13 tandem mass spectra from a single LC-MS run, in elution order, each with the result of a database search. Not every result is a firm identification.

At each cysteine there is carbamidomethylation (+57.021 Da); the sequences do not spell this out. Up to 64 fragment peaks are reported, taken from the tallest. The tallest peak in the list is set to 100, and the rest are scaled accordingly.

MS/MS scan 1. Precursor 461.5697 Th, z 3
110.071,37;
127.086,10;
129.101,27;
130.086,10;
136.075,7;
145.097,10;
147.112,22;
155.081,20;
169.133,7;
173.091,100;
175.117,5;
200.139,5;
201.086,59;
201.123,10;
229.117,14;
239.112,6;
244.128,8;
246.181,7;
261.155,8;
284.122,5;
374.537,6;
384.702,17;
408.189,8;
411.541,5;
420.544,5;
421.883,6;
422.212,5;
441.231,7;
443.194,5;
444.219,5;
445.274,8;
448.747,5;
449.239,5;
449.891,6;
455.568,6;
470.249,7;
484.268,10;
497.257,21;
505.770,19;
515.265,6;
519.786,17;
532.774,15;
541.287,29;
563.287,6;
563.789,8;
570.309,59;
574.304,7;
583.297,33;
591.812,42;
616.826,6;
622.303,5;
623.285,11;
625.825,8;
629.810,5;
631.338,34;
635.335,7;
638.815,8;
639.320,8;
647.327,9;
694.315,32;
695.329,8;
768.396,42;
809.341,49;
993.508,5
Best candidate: AETAAK[Carbamyl]HGEAQVK, 0.90
Precursor neutral mass: 1381.687 Da
Order not shown by the fragments: A1-E2, G8-E9, A10-Q11
Peak annotations: 173.091 is a2, 201.086 is b2, 768.396 is y7, 591.812 is y11^2, 110.071 is imm. H, 631.338 is y6, 583.297 is y11-17^2, 541.287 is y10^2, 129.101 is y1-18, 147.112 is y1, 497.257 is y9-17^2, 505.770 is y9^2, 384.702 is y7^2, 532.774 is y10-17^2, 130.086 is y1-17, 647.327 is y12-18^2, 445.274 is y4, 244.128 is int(TAA), 246.181 is y2, 470.249 is y8^2, 455.568 is parent-18^3, 993.508 is y9-17, 284.122 is b3-18

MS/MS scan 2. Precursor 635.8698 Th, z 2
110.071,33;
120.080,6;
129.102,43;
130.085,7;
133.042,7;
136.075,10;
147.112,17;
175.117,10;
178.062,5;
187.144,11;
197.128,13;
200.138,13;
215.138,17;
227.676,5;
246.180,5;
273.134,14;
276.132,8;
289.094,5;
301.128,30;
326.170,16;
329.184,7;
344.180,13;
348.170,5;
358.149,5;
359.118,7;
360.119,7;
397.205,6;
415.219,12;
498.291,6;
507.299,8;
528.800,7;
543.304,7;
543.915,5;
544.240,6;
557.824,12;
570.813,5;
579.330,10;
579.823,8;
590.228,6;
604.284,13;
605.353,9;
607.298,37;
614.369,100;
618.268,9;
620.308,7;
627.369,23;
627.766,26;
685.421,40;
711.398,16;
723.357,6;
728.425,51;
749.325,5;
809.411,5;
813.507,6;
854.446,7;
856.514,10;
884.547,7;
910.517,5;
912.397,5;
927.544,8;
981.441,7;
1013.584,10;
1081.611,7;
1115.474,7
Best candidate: LTEAKPVDK[Carbamyl]VK, 0.85
Protein match: Large ribosomal subunit protein bL12m (MRPL12, P52815)
Taxon: Homo sapiens
Precursor neutral mass: 1269.725 Da
Order not shown by the fragments: P6-D8
Peak annotations: 728.425 is y6, 129.102 is y1-18, 627.369 is parent-17^2, 215.138 is b2, 147.112 is y1, 326.170 is b3-18, 711.398 is y6-17, 197.128 is b2-18, 344.180 is b3, 415.219 is b4, 187.144 is a2, 579.330 is y10^2, 856.514 is y7, 927.544 is y8, 854.446 is b8, 528.800 is y9^2, 543.304 is b5, 130.085 is y1-17, 397.205 is b4-18, 246.180 is y2, 910.517 is y8-17, 570.813 is y10-17^2

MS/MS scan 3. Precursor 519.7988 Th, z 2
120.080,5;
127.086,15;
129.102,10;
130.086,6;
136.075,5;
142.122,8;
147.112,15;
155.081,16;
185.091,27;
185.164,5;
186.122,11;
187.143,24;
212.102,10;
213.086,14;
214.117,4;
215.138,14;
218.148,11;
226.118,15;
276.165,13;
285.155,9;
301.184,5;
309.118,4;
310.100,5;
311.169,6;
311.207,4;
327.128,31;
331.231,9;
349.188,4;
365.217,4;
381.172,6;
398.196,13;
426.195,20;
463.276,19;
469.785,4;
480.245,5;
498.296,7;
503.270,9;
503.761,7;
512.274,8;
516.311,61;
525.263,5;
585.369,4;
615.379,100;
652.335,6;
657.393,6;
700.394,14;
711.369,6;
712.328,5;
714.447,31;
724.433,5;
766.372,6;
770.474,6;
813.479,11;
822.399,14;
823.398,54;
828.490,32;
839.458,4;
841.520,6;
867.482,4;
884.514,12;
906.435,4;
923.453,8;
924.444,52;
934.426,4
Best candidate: GPALDIK[Carbamyl]GPK, 0.40
Precursor neutral mass: 1037.583 Da
Peak annotations: 155.081 is b2, 147.112 is y1, 226.118 is b3, 127.086 is a2, 700.394 is y6, 884.514 is y8, 813.479 is y7, 129.102 is y1-18, 130.086 is y1-17, 301.184 is y3, 585.369 is y5, 867.482 is y8-17

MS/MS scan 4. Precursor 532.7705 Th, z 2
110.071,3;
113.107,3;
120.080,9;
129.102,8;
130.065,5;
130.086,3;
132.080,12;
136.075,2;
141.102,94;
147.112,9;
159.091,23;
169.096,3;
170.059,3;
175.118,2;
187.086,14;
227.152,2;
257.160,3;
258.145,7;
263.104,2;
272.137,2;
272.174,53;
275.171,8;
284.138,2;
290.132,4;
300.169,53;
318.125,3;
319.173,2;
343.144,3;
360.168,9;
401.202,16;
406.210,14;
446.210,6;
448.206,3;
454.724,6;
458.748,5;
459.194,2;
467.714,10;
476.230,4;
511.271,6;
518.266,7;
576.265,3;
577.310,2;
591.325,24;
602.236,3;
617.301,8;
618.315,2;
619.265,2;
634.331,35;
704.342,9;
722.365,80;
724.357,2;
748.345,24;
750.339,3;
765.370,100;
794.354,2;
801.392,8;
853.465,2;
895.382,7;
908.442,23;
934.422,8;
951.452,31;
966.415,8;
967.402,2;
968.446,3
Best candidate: IWMGK[Carbamyl]MQK, 0.90
Protein match: Serpin H1 (SERPINH1, P50454)
Taxon: Homo sapiens
Precursor neutral mass: 1063.526 Da
Order not shown by the fragments: none
Peak annotations: 765.370 is y6, 300.169 is b2, 272.174 is a2, 634.331 is y5, 951.452 is y7, 748.345 is y6-17, 159.091 is imm. W, 406.210 is y3, 467.714 is y7-17^2, 360.168 is int(MGK[Carbamyl]), 147.112 is y1, 129.102 is y1-18, 934.422 is y7-17, 617.301 is y5-17, 275.171 is y2, 258.145 is y2-17, 290.132 is int(WM-28), 476.230 is y7^2, 130.086 is y1-17, 257.160 is y2-18, 318.125 is int(WM), 577.310 is y4

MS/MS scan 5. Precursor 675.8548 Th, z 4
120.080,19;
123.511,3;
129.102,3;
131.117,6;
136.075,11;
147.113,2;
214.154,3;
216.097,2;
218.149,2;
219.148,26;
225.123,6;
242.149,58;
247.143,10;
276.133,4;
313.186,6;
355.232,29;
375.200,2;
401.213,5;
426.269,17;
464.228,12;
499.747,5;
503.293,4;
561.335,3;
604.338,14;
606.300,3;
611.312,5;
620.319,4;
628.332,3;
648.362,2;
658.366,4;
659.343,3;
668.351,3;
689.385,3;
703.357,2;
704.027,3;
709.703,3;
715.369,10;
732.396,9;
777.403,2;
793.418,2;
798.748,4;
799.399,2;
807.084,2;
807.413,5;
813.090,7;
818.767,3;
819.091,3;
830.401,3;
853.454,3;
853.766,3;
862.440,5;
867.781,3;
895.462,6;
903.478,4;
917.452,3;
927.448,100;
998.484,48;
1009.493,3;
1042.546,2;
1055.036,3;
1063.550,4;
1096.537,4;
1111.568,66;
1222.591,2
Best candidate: VFQSLPHENKPLTLSNYQTNK[Carbamyl]AK, 0.90
Protein match: Cystatin-B (CSTB, P04080)
Taxon: Homo sapiens
Precursor neutral mass: 2699.390 Da
Order not shown by the fragments: S4-L5, P6-L14, N20-K21
Peak annotations: 1111.568 is y19-17^2, 219.148 is a2, 120.080 is imm. F, 604.338 is y5, 136.075 is imm. Y, 715.369 is y6-17, 247.143 is b2, 732.396 is y6, 895.462 is y7, 1063.550 is y18^2, 903.478 is b16^2, 1096.537 is y9, 503.293 is y4, 867.781 is y22^3, 1009.493 is y8, 1055.036 is y18-17^2, 129.102 is y1-18, 818.767 is y21^3, 606.300 is int(PHENK), 147.113 is y1, 218.149 is y2, 375.200 is b3

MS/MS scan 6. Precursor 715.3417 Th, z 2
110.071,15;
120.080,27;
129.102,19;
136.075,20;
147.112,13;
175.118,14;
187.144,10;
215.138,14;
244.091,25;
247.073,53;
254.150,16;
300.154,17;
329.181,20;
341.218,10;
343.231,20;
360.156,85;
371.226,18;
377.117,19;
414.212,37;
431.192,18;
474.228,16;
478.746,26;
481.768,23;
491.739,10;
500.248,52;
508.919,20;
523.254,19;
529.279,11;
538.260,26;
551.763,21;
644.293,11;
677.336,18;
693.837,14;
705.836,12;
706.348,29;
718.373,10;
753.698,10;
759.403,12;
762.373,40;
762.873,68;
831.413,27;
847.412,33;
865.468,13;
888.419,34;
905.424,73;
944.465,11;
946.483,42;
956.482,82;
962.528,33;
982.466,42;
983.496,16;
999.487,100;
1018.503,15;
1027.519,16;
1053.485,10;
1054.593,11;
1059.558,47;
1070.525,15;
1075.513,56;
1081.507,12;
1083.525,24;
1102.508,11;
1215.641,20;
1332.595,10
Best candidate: MDLAPSK[Carbamyl]DMGPPK, 0.90
Protein match: Microtubule-associated protein 4 (MAP4, P27816)
Taxon: Homo sapiens
Precursor neutral mass: 1428.669 Da
Order not shown by the fragments: M1-D2, P5-D8, M9-G10
Peak annotations: 999.487 is y9, 360.156 is b3, 247.073 is b2, 500.248 is y9^2, 982.466 is y9-17, 129.102 is y1-18, 431.192 is b4, 300.154 is int(DLA), 1070.525 is y10, 147.112 is y1, 529.279 is y5, 341.218 is y3, 491.739 is y9-17^2

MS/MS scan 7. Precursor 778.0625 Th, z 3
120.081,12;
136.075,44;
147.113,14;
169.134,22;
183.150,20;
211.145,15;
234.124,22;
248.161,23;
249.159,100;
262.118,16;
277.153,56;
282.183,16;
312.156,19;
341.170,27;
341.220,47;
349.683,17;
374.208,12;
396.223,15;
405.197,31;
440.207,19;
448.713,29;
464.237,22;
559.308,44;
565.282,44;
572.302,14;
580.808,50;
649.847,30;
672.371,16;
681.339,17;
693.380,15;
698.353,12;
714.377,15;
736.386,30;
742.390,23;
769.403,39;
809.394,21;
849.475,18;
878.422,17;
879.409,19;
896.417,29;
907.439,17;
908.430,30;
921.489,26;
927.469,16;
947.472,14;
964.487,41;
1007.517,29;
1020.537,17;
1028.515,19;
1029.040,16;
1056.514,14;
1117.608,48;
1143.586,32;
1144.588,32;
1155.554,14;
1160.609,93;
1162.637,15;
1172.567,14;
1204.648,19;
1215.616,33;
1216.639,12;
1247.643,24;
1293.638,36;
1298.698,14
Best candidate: LYPIANGNNQSPVDIK[Carbamyl]TSETK, 0.90
Protein match: Carbonic anhydrase 1 (CA1, P00915)
Taxon: Homo sapiens
Precursor neutral mass: 2331.166 Da
Order not shown by the fragments: L1-Y2, I4-N6, G7-Q10, P12-V13, S18-E19
Peak annotations: 249.159 is a2, 1160.609 is y10, 277.153 is b2, 580.808 is y10^2, 565.282 is y5, 136.075 is imm. Y, 964.487 is y8, 1144.588 is y10-17 13C, 1143.586 is y10-17, 736.386 is y6, 1247.643 is y11, 248.161 is y2, 464.237 is y4, 183.150 is int(PI-28), 1028.515 is y19^2, 312.156 is int(PVD), 879.409 is y16-17^2, 849.475 is y7, 672.371 is b6, 282.183 is int(PIA), 396.223 is int(PIAN), 211.145 is int(PI), 572.302 is y10-17^2, 947.472 is y8-17, 1172.567 is b11, 1155.554 is b11-17, 147.113 is y1, 374.208 is b3

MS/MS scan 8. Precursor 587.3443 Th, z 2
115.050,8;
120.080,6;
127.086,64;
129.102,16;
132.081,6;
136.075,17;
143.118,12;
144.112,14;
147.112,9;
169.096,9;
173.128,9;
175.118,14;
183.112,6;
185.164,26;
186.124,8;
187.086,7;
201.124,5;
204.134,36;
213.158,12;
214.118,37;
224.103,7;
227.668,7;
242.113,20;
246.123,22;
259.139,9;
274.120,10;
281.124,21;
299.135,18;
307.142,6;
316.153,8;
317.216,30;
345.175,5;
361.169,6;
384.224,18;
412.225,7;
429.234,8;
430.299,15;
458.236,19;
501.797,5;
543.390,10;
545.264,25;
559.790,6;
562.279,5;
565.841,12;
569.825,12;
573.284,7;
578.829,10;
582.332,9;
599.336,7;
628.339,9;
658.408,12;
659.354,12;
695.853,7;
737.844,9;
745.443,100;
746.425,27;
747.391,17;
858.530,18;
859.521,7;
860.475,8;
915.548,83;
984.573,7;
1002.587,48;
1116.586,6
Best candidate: K[Carbamyl]SGLSDIILGK, 0.85; or [Carbamyl]-KSGLSDIILGK, 0.05
Protein match: Epidermal growth factor receptor substrate 15-like 1 (EPS15L1, Q9UBC2)
Taxon: Homo sapiens
Precursor neutral mass: 1172.674 Da
Order not shown by the fragments: none
Peak annotations under the best match: 745.443 is y7, 915.548 is y9, 1002.587 is y10, 204.134 is y2, 317.216 is y3, 242.113 is b2-17, 299.135 is b3-17, 858.530 is y8, 129.102 is y1-18, 430.299 is y4, 144.112 is a1, 658.408 is y6, 543.390 is y5, 578.829 is parent-17^2, 259.139 is b2, 173.128 is int(LS-28), 147.112 is y1, 316.153 is b6^2, 186.124 is y2-18, 429.234 is b8^2, 984.573 is y10-18, 412.225 is b4-17, 183.112 is int(LS-18), 345.175 is int(SGLS), 501.797 is y10^2, 201.124 is int(LS)

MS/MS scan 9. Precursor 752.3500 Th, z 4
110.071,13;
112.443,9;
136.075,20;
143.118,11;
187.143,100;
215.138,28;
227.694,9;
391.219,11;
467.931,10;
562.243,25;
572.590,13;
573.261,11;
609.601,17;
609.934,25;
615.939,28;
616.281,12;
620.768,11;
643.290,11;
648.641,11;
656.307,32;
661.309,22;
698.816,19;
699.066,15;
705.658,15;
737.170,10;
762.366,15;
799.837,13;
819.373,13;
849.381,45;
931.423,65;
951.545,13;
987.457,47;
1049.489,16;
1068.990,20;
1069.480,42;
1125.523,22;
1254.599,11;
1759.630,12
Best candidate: TLPGDCLIYPAHDYHGFTVSTVEEER, 0.90
Protein match: Persulfide dioxygenase ETHE1, mitochondrial (ETHE1, O95571)
Taxon: Homo sapiens
Precursor neutral mass: 3005.371 Da
Order not shown by the fragments: T1-L2, P3-L7, P10-V19, E23-R26
Peak annotations: 187.143 is a2, 931.423 is y24^3, 987.457 is y17^2, 849.381 is y7, 656.307 is int(PGDCLI), 215.138 is b2, 562.243 is y4, 1125.523 is y19^2, 661.309 is y5, 136.075 is imm. Y, 1068.990 is y18^2, 698.816 is y24^4, 699.066 is y24^4 13C, 762.366 is y6, 110.071 is imm. H

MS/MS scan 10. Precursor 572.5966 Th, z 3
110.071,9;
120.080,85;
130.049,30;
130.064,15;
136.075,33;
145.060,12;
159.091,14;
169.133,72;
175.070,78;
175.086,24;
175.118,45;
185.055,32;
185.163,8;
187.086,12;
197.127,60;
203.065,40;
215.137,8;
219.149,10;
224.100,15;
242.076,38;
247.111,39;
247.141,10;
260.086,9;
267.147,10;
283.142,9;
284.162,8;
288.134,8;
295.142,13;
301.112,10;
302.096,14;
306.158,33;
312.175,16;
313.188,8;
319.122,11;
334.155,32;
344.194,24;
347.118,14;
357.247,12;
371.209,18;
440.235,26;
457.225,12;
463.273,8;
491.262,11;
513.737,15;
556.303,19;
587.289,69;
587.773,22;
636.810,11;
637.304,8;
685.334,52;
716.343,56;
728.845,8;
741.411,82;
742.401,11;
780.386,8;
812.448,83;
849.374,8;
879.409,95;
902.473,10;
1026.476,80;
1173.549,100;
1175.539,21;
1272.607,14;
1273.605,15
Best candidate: DSGSPVFFYEFQHR, 0.99
Protein match: Carboxylesterase 3 (CES3, Q6UWW8)
Taxon: Homo sapiens
Precursor neutral mass: 1714.768 Da
Order not shown by the fragments: D1-S2, E10-F11
Peak annotations: 1173.549 is y8, 879.409 is y6, 120.080 is imm. F, 1026.476 is y7, 175.070 is a2, 169.133 is int(PV-28), 197.127 is int(PV), 716.343 is y5, 685.334 is y10^2, 175.118 is y1, 203.065 is b2, 242.076 is b3-18, 136.075 is imm. Y, 185.055 is b2-18, 440.235 is y3, 344.194 is int(PVF), 312.175 is y2, 513.737 is y7^2, 1273.605 is y9 13C, 347.118 is b4, 1272.607 is y9, 295.142 is int(FF), 145.060 is int(SG), 636.810 is y9^2, 319.122 is a4, 491.262 is int(PVFF), 219.149 is int(VF-28), 247.141 is int(VF), 267.147 is int(FF-28), 110.071 is imm. H, 260.086 is b3, 728.845 is y11^2

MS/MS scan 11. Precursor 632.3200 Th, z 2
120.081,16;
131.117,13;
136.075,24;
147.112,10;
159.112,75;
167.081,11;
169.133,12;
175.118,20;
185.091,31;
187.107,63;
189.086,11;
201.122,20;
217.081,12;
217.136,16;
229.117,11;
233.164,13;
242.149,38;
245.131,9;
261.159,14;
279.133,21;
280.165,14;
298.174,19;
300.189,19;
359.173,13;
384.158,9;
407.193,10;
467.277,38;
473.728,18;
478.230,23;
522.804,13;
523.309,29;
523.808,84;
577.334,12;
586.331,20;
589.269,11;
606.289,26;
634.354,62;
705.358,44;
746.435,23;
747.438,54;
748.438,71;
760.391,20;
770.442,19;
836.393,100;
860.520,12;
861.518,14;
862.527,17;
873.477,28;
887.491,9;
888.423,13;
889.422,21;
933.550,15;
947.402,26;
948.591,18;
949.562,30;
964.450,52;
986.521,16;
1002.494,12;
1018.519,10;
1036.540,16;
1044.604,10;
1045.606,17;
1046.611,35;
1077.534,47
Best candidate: SVLQMVQAMEK, 0.99
Protein match: UDP-glucose 4-epimerase (GALE, Q14376)
Taxon: Homo sapiens
Precursor neutral mass: 1262.625 Da
Order not shown by the fragments: S1-V2, M9-E10
Peak annotations: 836.393 is y7, 159.112 is a2, 187.107 is b2, 964.450 is y8, 1077.534 is y9, 705.358 is y6, 606.289 is y5, 478.230 is y4, 300.189 is b3, 473.728 is y8-18^2, 359.173 is int(QMV), 589.269 is y5-17, 147.112 is y1, 407.193 is y3

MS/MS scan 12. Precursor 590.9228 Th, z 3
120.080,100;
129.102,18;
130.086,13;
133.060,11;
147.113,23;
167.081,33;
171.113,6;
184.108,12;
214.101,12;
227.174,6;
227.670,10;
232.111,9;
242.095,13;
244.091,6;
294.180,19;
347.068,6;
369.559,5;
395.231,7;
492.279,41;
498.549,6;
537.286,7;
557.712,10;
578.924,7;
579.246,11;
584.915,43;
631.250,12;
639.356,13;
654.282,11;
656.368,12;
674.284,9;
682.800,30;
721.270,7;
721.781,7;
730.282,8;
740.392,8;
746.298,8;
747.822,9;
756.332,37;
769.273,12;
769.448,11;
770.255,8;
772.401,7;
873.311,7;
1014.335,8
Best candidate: QMFGNADMNTFPTFK + a sodium ion in place of a proton (+21.982 Da) (site open), 0.90
Protein match: ATP synthase peripheral stalk subunit F6, mitochondrial (ATP5PF, P18859)
Taxon: Homo sapiens
Precursor neutral mass: 1769.747 Da
Peak annotations: 120.080 is imm. F, 584.915 is parent-18^3, 492.279 is y4, 756.332 is y13^2, 682.800 is y12^2, 147.113 is y1, 294.180 is y2, 129.102 is y1-18, 242.095 is b2-18, 639.356 is y5, 130.086 is y1-17, 769.273 is b7-17, 654.282 is y11^2, 674.284 is y12-17^2, 747.822 is y13-17^2, 232.111 is a2, 1014.335 is b9-17, 740.392 is y6, 395.231 is y3

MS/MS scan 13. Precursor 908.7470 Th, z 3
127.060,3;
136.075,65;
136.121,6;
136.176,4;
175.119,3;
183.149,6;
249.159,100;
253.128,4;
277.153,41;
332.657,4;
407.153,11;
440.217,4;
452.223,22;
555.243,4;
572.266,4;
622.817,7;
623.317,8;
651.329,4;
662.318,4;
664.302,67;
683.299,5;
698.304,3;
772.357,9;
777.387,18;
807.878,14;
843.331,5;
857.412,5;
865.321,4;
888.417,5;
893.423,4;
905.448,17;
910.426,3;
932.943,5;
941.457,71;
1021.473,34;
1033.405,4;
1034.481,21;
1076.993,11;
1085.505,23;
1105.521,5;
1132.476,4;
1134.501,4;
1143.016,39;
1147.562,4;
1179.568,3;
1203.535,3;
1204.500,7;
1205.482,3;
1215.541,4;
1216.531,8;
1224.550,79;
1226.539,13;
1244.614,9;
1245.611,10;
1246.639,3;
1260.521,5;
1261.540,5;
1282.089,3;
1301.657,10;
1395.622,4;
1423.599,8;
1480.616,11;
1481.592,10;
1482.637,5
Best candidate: none found
Precursor neutral mass: 2723.219 Da

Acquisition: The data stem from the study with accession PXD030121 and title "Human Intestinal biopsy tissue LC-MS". Sample species: Homo sapiens. Conditions of this sample: material: colon biopsy tissue; clinical group: severe ulcerative colitis; treatment: none (no infliximab history). Cleaved with trypsin. Mass spectrometer Orbitrap Exploris 480, fragmentation HCD.